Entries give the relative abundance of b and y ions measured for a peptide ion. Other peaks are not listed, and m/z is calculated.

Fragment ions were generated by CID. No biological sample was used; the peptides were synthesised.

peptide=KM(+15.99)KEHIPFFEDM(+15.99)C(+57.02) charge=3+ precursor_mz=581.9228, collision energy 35
179.048	107	y1+
267.141	3	b4++
276.138	11	b2+
326.084	41	y2+
335.671	8	b5++
392.213	135	b6++
404.233	30	b3+
440.739	50	b7++
441.111	50	y3+
514.273	114	b8++
533.275	27	b4+
570.153	194	y4+
587.807	16	b9++
652.329	156	b10++
670.334	32	b5+
670.768	32	y10++
709.842	161	b11++
717.222	58	y5+
783.360	999	b12++
783.418	999	b6+
808.333	134	y12++
864.290	10	y6+
880.471	6	b7+
961.343	41	y7+
1074.427	2	y8+
1174.608	3	b9+

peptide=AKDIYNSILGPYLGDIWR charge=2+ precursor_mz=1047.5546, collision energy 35
315.166	6	b3+
361.198	15	y2+
428.250	22	b4+
474.282	85	y3+
509.782	2	b9++
538.293	2	b10++
589.309	16	y4+
591.314	28	b5+
595.322	2	y10++
646.331	113	y5+
668.351	3	b12++
695.380	5	y12++
705.357	40	b6+
752.401	4	y13++
753.404	5	b14++
759.415	62	y6+
792.389	27	b7+
833.933	5	y14++
867.459	4	b16++
890.475	12	y15++
905.473	150	b8+
922.478	26	y7+
960.499	4	b17++
1012.036	29	y17++
1018.557	353	b9+
1019.531	530	y8+
1075.578	121	b10+
1076.552	999	y9+
1172.631	7	b11+
1189.636	582	y10+
1302.720	122	y11+
1335.694	36	b12+
1389.753	140	y12+
1448.778	76	b13+
1503.795	132	y13+
1505.800	19	b14+
1620.827	61	b15+
1666.859	98	y14+
1733.911	22	b16+
1779.943	28	y15+
1894.970	25	y16+
1919.990	32	b17+

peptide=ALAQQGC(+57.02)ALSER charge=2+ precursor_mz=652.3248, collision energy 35
185.128	16	b2+
256.166	55	b3+
304.162	82	y2+
368.176	9	y6++
384.224	105	b4+
391.194	629	y3+
460.716	54	y8++
504.278	204	y4+
512.283	239	b5+
524.746	295	y9++
560.264	854	y10++
569.304	50	b6+
575.315	204	y5+
616.806	61	y11++
729.335	80	b7+
735.345	191	y6+
792.367	999	y7+
800.372	88	b8+
913.456	350	b9+
920.425	678	y8+
1000.488	62	b10+
1048.484	147	y9+
1119.521	126	y10+
1129.531	53	b11+
1232.605	1	y11+

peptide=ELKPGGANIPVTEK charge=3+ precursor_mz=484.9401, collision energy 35
147.113	4	y1+
186.118	3	b3++
189.105	2	y3++
243.134	7	b2+
263.155	7	b5++
276.155	9	y2+
287.166	249	y5++
327.184	4	b7++
343.708	22	y6++
371.229	9	b3+
377.203	10	y3+
384.206	10	b8++
400.729	60	y7++
436.248	4	y8++
440.748	54	b9++
464.759	13	y9++
468.282	15	b4+
476.271	73	y4+
525.303	6	b5+
541.796	14	y11++
573.324	999	y5+
582.325	3	b6+
589.332	6	b12++
605.843	34	y12++
653.362	10	b7+
662.385	14	y13++
686.408	32	y6+
767.405	13	b8+
800.451	13	y7+
871.488	1	y8+
880.489	6	b9+

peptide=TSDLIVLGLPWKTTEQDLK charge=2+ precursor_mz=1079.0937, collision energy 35
304.114	11	b3+
375.224	16	y3+
417.198	46	b4+
503.282	42	y4+
530.282	75	b5+
623.327	35	y10++
629.350	110	b6+
632.325	20	y5+
662.387	13	b12++
679.869	18	y11++
708.380	9	y12++
733.373	48	y6+
742.435	44	b7+
763.435	55	b14++
764.922	32	y13++
799.456	137	b8+
814.456	71	y14++
834.420	91	y7+
870.998	28	y15++
891.985	43	b16++
912.540	155	b9+
927.540	97	y16++
949.499	89	b17++
962.515	71	y8+
985.054	34	y17++
1006.041	23	b18++
1009.593	101	b10+
1028.570	25	y18++
1148.595	32	y9+
1195.672	22	b11+
1245.647	999	y10+
1323.767	11	b12+
1358.731	137	y11+
1415.753	439	y12+
1424.815	30	b13+
1525.862	22	b14+
1528.837	190	y13+
1627.905	102	y14+
1654.905	58	b15+
1740.990	13	y15+
1782.964	25	b16+
1897.991	87	b17+
1969.100	1	y17+

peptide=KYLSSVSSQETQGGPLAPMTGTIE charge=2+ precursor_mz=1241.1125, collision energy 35
362.192	2	y3+
405.250	7	b3+
419.214	4	y4+
492.282	7	b4+
520.261	40	y5+
579.314	6	b5+
651.302	10	y6+
678.382	58	b6+
698.341	2	b13++
748.355	729	y7+
765.414	35	b7+
775.378	5	b15++
819.392	156	y8+
831.920	4	b16++
852.446	25	b8+
867.439	11	b17++
915.965	6	b18++
932.476	8	y9+
980.505	55	b9+
981.485	32	b19++
1029.529	125	y10+
1032.009	30	b20++
1060.520	18	b21++
1086.550	72	y11+
1109.547	97	b10+
1111.044	68	b22++
1143.571	135	y12+
1167.586	120	b23++
1210.595	84	b11+
1271.630	24	y13+
1338.654	175	b12+
1372.678	47	y14+
1395.675	79	b13+
1452.697	136	b14+
1501.720	21	y15+
1549.749	8	b15+
1629.779	21	y16+
1662.833	235	b16+
1716.811	93	y17+
1733.870	999	b17+
1803.843	45	y18+
1830.923	5	b18+
1902.911	6	y19+
1961.964	45	b19+
1989.943	7	y20+

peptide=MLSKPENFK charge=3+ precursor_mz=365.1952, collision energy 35
147.113	2	y1+
204.616	1	y3++
230.633	1	b4++
245.132	81	b2+
269.137	1	y4++
279.159	6	b5++
294.181	5	y2+
317.663	21	y5++
332.164	5	b3+
343.681	51	b6++
381.711	20	y6++
408.224	4	y3+
425.227	743	y7++
460.259	6	b4+
474.236	18	b8++
481.769	999	y8++
537.267	9	y4+
557.312	2	b5+
634.320	115	y5+
686.354	1	b6+
762.414	2	y6+
800.397	1	b7+
849.446	1	y7+

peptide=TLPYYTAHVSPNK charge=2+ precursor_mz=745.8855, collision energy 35
215.139	2	b2+
261.156	8	y2+
312.192	1	b3+
341.188	1	y6++
358.208	18	y3+
427.230	4	y8++
445.241	41	y4+
474.235	1	b8++
475.255	2	b4+
508.762	6	y9++
523.769	1	b9++
544.309	12	y5+
590.293	4	y10++
638.820	999	y11++
672.833	2	b12++
681.368	23	y6+
695.362	9	y12++
739.366	1	b6+
752.405	12	y7+
810.403	2	b7+
853.453	30	y8+
947.462	11	b8+
1016.516	40	y9+
1046.531	40	b9+
1133.563	24	b10+
1179.579	13	y10+
1276.632	78	y11+
1344.658	3	b12+

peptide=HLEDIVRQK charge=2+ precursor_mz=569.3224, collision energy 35
248.114	4	b4++
251.150	642	b2+
275.171	33	y2+
322.216	13	y5++
354.190	9	b6++
379.730	6	y6++
380.193	86	b3+
431.272	116	y3+
432.240	91	b7++
444.251	12	y7++
495.220	319	b4+
496.270	287	b8++
500.793	211	y8++
530.341	196	y4+
608.304	102	b5+
643.425	319	y5+
707.372	90	b6+
758.452	306	y6+
863.473	97	b7+
887.495	999	y7+
991.532	58	b8+
1000.579	220	y8+

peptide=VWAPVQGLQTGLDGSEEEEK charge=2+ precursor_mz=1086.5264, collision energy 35
357.192	9	b3+
405.198	6	y3+
454.245	6	b4+
534.241	18	y4+
546.738	1	y10++
553.313	16	b5+
597.262	1	y11++
661.291	2	y12++
663.283	15	y5+
681.372	31	b6+
717.833	1	y13++
738.393	9	b7+
746.344	2	y14++
750.315	14	y6+
807.337	139	y7+
810.373	38	y15++
851.477	43	b8+
859.908	8	y16++
908.434	999	y17++
922.364	96	y8+
943.953	335	y18++
979.536	43	b9+
1035.448	29	y9+
1036.992	23	y19++
1080.584	1	b10+
1092.469	64	y10+
1137.605	8	b11+
1193.517	152	y11+
1250.689	27	b12+
1321.575	72	y12+
1365.716	38	b13+
1422.738	4	b14+
1434.659	29	y13+
1491.681	158	y14+
1509.770	7	b15+
1619.740	36	y15+
1638.812	9	b16+
1718.808	7	y16+
1767.855	8	b17+
1815.861	79	y17+
1886.898	15	y18+
1896.897	7	b18+